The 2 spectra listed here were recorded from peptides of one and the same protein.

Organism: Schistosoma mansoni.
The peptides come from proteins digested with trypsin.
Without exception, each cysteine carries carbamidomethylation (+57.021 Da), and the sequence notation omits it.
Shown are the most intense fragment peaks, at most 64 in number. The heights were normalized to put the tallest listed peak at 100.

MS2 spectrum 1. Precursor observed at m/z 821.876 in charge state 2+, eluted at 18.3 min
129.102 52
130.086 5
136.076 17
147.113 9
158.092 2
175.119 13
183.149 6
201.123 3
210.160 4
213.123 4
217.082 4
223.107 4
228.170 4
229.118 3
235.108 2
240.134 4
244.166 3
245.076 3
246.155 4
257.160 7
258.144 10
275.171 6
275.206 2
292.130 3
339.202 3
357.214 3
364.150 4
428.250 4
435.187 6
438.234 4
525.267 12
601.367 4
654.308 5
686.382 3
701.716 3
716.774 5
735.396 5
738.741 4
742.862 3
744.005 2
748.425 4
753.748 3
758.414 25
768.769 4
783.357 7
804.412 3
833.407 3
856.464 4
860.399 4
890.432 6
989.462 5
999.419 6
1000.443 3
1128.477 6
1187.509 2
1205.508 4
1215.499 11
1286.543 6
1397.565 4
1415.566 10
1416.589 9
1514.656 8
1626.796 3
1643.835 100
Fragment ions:
129.10,y1-H2O
130.09,y1-NH3
136.08,imm(Y)
147.11,y1
210.16,b2-H2O
228.17,b2
257.16,y2-H2O
258.14,y2-NH3
275.17,y2
339.20,b3-H2O
357.21,b3
428.25,b4
438.23,y3
525.27,y4
654.31,y5
783.36,y6
860.40,b8
999.42,y8
1128.48,y9
1187.51,b11-H2O
1205.51,b11
1215.50,y10
1286.54,y11
1397.57,y12-H2O
1415.57,y12
1514.66,y13
Peptide: KVEASETDEESYQK
Certainty: secure, 99%

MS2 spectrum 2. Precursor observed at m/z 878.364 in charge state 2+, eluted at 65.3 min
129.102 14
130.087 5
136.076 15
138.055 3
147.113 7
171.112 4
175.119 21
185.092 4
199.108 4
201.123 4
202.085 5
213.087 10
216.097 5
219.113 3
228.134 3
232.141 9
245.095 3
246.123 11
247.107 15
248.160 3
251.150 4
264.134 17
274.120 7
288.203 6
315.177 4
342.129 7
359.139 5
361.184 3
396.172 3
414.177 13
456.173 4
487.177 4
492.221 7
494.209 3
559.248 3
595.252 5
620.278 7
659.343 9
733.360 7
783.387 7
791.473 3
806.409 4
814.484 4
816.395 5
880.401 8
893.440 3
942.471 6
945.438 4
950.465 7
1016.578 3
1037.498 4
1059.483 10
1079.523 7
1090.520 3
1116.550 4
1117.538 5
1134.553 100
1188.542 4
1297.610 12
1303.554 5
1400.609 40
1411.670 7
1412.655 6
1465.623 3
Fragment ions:
136.08,imm(Y)
175.12,y1
232.14,y2
264.13,a2
274.12,b2-H2O
361.18,y3
487.18,b4-NH3
492.22,y4
620.28,y5
733.36,y6
880.40,y7
1059.48,y9-CH4SO
1303.55,y11-CH4SO
1400.61,y12-CH4SO
Peptide: QYPDENEM[+15.9949]IQMEGR
Certainty: secure, 99%
Probable second peptide in the scan: TPM[+15.9949]NYPSGSFGPTTAGR (2+), giving b2 199.11, y7 659.34, y10 950.47, y11 1037.50, y12 1134.55, y13 1297.61

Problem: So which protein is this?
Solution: Erythrocyte membrane protein, putative (A0A5K4F7L8).